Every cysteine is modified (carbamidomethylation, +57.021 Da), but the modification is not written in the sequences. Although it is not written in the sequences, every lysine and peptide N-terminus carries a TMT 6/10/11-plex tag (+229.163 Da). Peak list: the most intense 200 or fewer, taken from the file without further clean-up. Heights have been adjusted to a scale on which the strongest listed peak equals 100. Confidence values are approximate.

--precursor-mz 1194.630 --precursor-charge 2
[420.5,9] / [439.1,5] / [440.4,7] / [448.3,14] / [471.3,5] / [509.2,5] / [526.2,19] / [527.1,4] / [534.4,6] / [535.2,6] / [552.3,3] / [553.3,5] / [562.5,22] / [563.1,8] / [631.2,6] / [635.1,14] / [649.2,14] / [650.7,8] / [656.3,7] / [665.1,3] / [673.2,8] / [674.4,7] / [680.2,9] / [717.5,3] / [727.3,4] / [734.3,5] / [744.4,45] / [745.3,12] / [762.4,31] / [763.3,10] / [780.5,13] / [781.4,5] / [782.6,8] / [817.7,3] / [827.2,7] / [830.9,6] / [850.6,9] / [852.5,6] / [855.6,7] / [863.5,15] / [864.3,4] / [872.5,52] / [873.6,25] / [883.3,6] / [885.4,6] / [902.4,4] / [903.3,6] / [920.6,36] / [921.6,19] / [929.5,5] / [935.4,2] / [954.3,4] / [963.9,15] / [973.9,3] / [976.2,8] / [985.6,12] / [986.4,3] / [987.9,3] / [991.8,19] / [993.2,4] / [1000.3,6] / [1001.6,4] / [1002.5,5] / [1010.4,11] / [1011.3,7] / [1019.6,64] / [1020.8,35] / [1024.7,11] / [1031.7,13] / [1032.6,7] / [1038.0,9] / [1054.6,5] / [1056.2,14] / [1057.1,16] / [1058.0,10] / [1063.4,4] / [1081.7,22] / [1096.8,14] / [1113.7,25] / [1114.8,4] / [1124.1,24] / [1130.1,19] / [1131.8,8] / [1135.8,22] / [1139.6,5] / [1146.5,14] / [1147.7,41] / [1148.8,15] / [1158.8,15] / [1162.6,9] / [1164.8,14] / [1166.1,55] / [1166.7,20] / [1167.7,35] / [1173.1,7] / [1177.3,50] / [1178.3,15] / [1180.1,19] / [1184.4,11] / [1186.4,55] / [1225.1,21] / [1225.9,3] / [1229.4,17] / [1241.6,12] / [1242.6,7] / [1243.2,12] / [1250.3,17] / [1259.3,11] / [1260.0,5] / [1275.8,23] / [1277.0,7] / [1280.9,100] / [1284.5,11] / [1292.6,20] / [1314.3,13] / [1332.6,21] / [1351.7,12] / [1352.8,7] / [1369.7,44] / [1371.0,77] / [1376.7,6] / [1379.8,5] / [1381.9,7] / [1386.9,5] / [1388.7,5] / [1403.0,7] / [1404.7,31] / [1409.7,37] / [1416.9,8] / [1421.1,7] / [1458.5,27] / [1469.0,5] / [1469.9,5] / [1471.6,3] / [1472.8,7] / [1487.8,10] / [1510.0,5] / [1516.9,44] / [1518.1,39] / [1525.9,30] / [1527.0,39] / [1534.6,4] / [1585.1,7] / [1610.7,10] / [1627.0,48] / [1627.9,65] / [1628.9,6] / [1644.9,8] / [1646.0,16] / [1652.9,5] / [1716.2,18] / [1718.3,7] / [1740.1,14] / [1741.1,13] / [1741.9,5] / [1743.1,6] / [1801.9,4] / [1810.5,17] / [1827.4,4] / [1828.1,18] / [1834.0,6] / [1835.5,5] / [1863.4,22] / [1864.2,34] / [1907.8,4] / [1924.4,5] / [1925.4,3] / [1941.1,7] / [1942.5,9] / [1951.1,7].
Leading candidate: FANSLTGVQQQLQAFSTYR (confident)
Modified residues: only the fixed ones
Chemical formula: C104[13C]4H167N28[15N]O32
Calculated monoisotopic mass: 2387.2436 Da
Bond coverage: 14 of 18
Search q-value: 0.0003
Protein: Spectrin beta chain, erythrocytic (SPTB, P11277)
Position in protein: 330-348
Taxon: Homo sapiens
Precursor neutral mass: 2387.245 Da
Order not fixed by the main ion series: F1-A2, A14-F15, T17-R19
Peak annotations:
b13-NH3 1627.9
b8 1019.6
y7 872.5
y14 1627.0
y6 744.4
y11 1369.7
b12 1516.9
b9 1147.7
b7 920.6
b8 isotope 1020.8
b5 762.4
y13 1525.9
y7 isotope 873.6
y9 1113.7
b10 1275.8
b3 562.5
b7 isotope 921.6
y4 526.2
b9 isotope 1148.8
b6 863.5
b2 448.3
y15 1740.1
y15 isotope 1741.1
y11-H2O 1351.7
y10 1241.6
y6 isotope 745.3
y8 985.6
b5 isotope 763.3
a2 420.5
b13 1644.9
y10 isotope 1242.6
y5-NH3 656.3
b10 isotope 1277.0
y17 1941.1
y11-H2O isotope 1352.8
b13-NH3 isotope 1628.9
a3 534.4
b11-NH3 1386.9
y3 439.1
b8-H2O 1001.6
y6-NH3 727.3
y9 isotope 1114.8
y4 isotope 527.1

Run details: Derived from Homo sapiens. Protein digestion was performed with trypsin. Peptides were fragmented with CID and the spectra were recorded on Orbitrap Fusion. The fragment scans are low resolution (about ±0.5 m/z).